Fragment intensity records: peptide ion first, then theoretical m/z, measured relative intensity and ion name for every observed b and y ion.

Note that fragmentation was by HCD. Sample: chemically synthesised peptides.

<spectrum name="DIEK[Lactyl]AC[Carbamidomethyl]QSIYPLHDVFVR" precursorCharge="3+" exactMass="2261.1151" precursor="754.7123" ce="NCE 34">
<mz_values>175.1190 229.1183 358.1609 386.7086 443.2507 491.7771 520.3242 635.3511 772.4100 885.4941 982.5469 1145.6102 1258.6942 1345.7263</mz_values>
<intensity_values>1000 271 173 124 181 193 115 146 151 112 827 440 116 142</intensity_values>
<label>"y1" "b2" "b3" "y6^2" "y7^2" "y8^2" "y4" "y5" "y6" "y7" "y8" "y9" "y10" "y11"</label>
</spectrum>

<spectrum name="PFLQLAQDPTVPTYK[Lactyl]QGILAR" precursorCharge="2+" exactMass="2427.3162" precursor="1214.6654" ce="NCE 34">
<mz_values>175.1190 245.1284 358.2125 486.2711 599.3552 1218.6841 1515.8529 1630.8799 1829.9756</mz_values>
<intensity_values>257 413 224 286 107 630 1000 167 192</intensity_values>
<label>"y1" "b2" "b3" "b4" "b5" "y10" "y13" "y14" "y16"</label>
</spectrum>

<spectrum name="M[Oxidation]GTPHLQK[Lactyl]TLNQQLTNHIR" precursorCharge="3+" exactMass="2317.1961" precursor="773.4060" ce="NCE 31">
<mz_values>175.1190 205.0641 213.1346 270.1561 288.2030 306.1118 320.6799 377.2219 403.1646 425.2619 441.2512 491.2448 539.3049 541.7686 562.3020 598.3106 618.8440 640.3525 653.3076 655.3321 719.3614 753.4366 769.4259 781.3661 783.3907 833.4552 881.4952 889.9972 890.4565 958.5267 981.4822 1007.0530 1009.5538 1072.5494 1123.5967 1195.6140 1236.6808 1309.6569</mz_values>
<intensity_values>1000 528 26 95 446 295 128 79 11 374 314 70 448 421 149 66 38 572 129 172 187 938 78 366 209 64 513 94 79 86 183 281 333 122 264 142 29 52</intensity_values>
<label>"y1" "b2" "y3^2" "y4^2" "y2" "b3" "y5^2" "y6^2" "b4" "y3" "y7^2" "b8^2" "y4" "b9^2" "y9^2" "b10^2" "y10^2" "y5" "b6" "b11^2" "b12^2" "y6" "y12^2" "b7" "b13^2" "y13^2" "y7" "y14^2" "b15^2" "y15^2" "b8" "y16^2" "y8" "b18^2" "y9" "b10" "y10" "b11"</label>
</spectrum>

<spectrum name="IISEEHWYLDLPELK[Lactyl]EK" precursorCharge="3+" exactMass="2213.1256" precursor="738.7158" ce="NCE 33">
<mz_values>147.1128 227.1754 276.1554 314.2074 408.2291 476.2715 589.3555 709.3515 718.3981 815.4509 895.4308 928.5350 994.4860 1043.5619 1058.4941 1171.5782 1286.6052 1319.7094 1505.7886</mz_values>
<intensity_values>458 468 145 128 444 286 250 97 167 1000 153 168 121 252 150 80 367 188 83</intensity_values>
<label>"y1" "b2" "y2" "b3" "y6^2" "y3" "y4" "b6" "y5" "y6" "b7" "y7" "y15^2" "y8" "b8" "b9" "b10" "y10" "y11"</label>
</spectrum>

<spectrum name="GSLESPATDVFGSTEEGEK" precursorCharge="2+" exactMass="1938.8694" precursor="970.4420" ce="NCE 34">
<mz_values>145.0608 147.1128 258.1448 276.1554 333.1768 387.1874 462.2195 474.2195 571.2722 591.2620 642.3093 692.3098 733.8359 743.3570 777.3519 779.3417 836.3632 858.3840 957.4524 983.4316 1082.5000 1197.5270 1298.5747 1369.6118 1466.6646 1553.6965 1664.7286 1682.7391</mz_values>
<intensity_values>26 79 146 32 216 108 180 72 59 130 26 208 132 22 42 229 747 34 20 901 383 370 410 226 1000 258 28 48</intensity_values>
<label>"b2" "y1" "b3" "y2" "y3" "b4" "y4" "b5" "b6" "y5" "b7" "y6" "y14^2" "b8" "y15^2" "y7" "y8" "b9" "b10" "y9" "y10" "y11" "y12" "y13" "y14" "y15" "b17" "y16"</label>
</spectrum>

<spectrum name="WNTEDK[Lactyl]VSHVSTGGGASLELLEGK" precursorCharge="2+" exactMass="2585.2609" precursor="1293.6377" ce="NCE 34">
<mz_values>147.1128 204.1343 301.1295 333.1768 446.2609 559.3450 688.3876</mz_values>
<intensity_values>300 844 292 1000 867 539 368</intensity_values>
<label>"y1" "y2" "b2" "y3" "y4" "y5" "y6"</label>
</spectrum>

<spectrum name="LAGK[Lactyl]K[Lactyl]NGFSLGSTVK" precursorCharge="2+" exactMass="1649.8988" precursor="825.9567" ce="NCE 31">
<mz_values>147.1128 185.1284 242.1499 246.1812 346.2029 347.2289 434.2609 442.2660 491.2824 604.3665 642.3821 691.3985 703.3698 733.8961 769.4147 838.4669 895.4883 1009.5313 1160.6310 1209.6473 1304.6844 1466.7849</mz_values>
<intensity_values>1000 466 96 302 133 302 89 301 560 146 100 318 20 65 204 162 371 820 19 646 25 21</intensity_values>
<label>"y1" "b2" "b3" "y2" "y7^2" "y3" "y4" "b4" "y5" "y6" "b5" "y7" "b13^2" "y13^2" "y14^2" "y8" "y9" "y10" "b10" "y11" "b12" "y13"</label>
</spectrum>

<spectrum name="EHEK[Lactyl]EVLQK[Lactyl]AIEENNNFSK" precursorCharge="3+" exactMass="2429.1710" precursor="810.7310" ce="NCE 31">
<mz_values>147.1128 234.1448 267.1088 381.2133 396.1514 412.6929 426.6960 469.2349 491.2173 495.2562 533.2642 547.7593 583.2778 596.2675 609.2991 633.3223 668.8408 683.3359 723.3420 725.3101 725.3828 789.9041 824.3785 852.3846 917.9627 937.4625 968.4683 981.4272 1065.5211 1082.5420 1094.5112 1099.0240 1151.0715 1165.5483 1265.6372 1336.6743 1365.6644 1493.7230</mz_values>
<intensity_values>358 464 124 258 207 22 30 72 129 295 63 108 128 223 225 867 82 22 339 284 24 13 872 468 9 536 45 1000 700 371 824 9 18 368 33 213 214 27</intensity_values>
<label>"y1" "y2" "b2" "y3" "b3" "b6^2" "y7^2" "b7^2" "y8^2" "y4" "b8^2" "y9^2" "y10^2" "b4" "y5" "b9^2" "b10^2" "y11^2" "y6" "b5" "b11^2" "b12^2" "b6" "y7" "y15^2" "b7" "b15^2" "y8" "b8" "y17^2" "y9" "b17^2" "y18^2" "y10" "b9" "b10" "y11" "y12"</label>
</spectrum>

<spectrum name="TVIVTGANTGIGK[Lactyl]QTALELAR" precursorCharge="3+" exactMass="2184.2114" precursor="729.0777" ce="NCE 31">
<mz_values>175.1190 201.1234 246.1561 301.1870 314.2074 336.7056 359.2401 413.2758 488.2827 514.3235 551.3168 579.8275 601.3668 642.8615 672.4039 706.8908 757.4147 773.4516 836.4548 901.5101 914.4942 936.5129 970.5386 1027.5782 1042.5891 1084.5997 1101.6262 1158.6477 1328.7533 1429.8009 1671.9025</mz_values>
<intensity_values>1000 906 181 11 571 9 122 84 173 37 31 15 356 26 309 165 55 274 49 271 52 10 11 5 7 96 58 276 69 42 3</intensity_values>
<label>"y1" "b2" "y2" "y5^2" "b3" "y6^2" "y3" "b4" "y4" "b5" "y9^2" "y10^2" "y5" "b13^2" "y6" "b14^2" "b15^2" "y7" "y16^2" "y8" "b10" "y18^2" "b19^2" "b11" "y20^2" "b12" "y9" "y10" "y12" "y13" "y16"</label>
</spectrum>